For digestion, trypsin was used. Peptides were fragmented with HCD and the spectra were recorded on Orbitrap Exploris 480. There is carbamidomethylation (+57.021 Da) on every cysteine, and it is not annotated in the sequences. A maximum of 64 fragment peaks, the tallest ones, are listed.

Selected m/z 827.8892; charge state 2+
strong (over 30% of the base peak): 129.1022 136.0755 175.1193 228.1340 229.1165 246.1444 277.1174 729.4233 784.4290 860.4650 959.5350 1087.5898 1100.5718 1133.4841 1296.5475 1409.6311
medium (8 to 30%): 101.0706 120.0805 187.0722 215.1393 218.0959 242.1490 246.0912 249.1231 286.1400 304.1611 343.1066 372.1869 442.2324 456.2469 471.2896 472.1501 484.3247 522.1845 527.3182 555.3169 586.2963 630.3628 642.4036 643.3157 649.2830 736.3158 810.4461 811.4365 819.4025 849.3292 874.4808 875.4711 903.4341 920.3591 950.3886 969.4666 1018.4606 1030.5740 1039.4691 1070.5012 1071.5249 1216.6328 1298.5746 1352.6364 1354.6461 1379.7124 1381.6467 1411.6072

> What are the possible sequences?
1. GRDIGSGPYDDYLQV: 0.99

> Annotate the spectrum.
y2 = 246.1444, b6 = 586.2963, b7 = 643.3157, b9 = 903.4341, b10 = 1018.4606, b11 = 1133.4841, b12 = 1296.5475, b13 = 1409.6311, y2-18 = 228.1340, y2-17 = 229.1165, int(DIG) = 286.1400, Imm-Q = 101.0706, Imm-Y = 136.0755

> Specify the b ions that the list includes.
b6, b7, b9, b10, b11, b12 and b13.